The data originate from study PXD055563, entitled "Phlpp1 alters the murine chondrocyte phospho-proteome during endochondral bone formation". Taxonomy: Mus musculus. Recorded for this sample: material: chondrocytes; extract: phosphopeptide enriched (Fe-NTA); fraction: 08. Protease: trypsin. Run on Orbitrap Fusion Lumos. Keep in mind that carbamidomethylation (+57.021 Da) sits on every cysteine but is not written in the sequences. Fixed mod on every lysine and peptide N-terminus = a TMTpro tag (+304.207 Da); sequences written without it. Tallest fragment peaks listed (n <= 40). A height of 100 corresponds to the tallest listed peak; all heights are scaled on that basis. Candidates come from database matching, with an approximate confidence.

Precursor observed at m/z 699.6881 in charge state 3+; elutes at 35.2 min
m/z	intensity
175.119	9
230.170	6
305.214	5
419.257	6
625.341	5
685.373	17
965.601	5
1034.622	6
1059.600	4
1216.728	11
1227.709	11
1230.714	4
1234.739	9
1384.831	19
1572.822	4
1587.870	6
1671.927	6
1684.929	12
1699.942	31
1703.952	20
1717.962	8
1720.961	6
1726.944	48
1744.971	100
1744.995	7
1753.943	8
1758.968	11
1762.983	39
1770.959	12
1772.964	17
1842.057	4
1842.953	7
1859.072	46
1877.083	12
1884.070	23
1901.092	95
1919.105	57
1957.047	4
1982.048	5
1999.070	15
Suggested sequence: NNKS(ph)VT(ph)PQRER [0.90]
Calculated mass: 2096.0426 Da; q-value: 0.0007; Source protein: Serine/arginine repetitive matrix protein 2 (Srrm2, Q8BTI8); Location: 1462-1472; Taxon: Mus musculus; Measured neutral mass: 2096.042 Da
Marked peaks: 175.119 [y1], 685.373 [y5], 419.257 [b1], 965.601 [b3], 1034.622 [b4-H3PO4], 305.214 [whole tag]